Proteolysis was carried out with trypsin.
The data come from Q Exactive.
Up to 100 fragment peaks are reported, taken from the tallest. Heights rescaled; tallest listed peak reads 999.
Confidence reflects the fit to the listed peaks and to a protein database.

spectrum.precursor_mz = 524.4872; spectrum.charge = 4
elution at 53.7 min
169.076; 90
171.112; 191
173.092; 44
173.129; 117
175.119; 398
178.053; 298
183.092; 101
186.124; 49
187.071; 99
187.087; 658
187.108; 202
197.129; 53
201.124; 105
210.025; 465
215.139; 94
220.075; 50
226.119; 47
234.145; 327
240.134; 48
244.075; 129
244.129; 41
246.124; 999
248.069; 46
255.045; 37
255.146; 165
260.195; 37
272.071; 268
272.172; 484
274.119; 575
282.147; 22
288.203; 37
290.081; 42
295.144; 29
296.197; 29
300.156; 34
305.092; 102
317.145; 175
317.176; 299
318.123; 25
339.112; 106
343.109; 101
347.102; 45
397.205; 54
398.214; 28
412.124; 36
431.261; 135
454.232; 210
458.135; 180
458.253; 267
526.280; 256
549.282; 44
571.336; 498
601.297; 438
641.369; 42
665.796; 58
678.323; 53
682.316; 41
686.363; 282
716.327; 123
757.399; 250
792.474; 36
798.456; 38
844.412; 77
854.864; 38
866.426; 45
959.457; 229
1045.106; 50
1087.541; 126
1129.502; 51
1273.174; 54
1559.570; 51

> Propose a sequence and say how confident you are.
- SWLGEC(+57.02)SGMKDKDFGYSK - high

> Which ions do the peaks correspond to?
y2	234.145
a2	246.124
b2	274.119
y7+++	282.147
int(LGE)	300.156
int(C(+57.02)SG)	305.092
int(GEC(+57.02))	347.102
y3	397.205
y4	454.232
y5	601.297
y6	716.327
y7	844.412
y15++	854.864
y8	959.457
y9	1087.541

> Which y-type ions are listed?
y2, y3, y4, y5, y6, y7, y8, y9 and y15.

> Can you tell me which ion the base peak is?
At m/z 246.124 the ion is a2, which denotes the first 2 residues (SW), charge 1+, minus CO.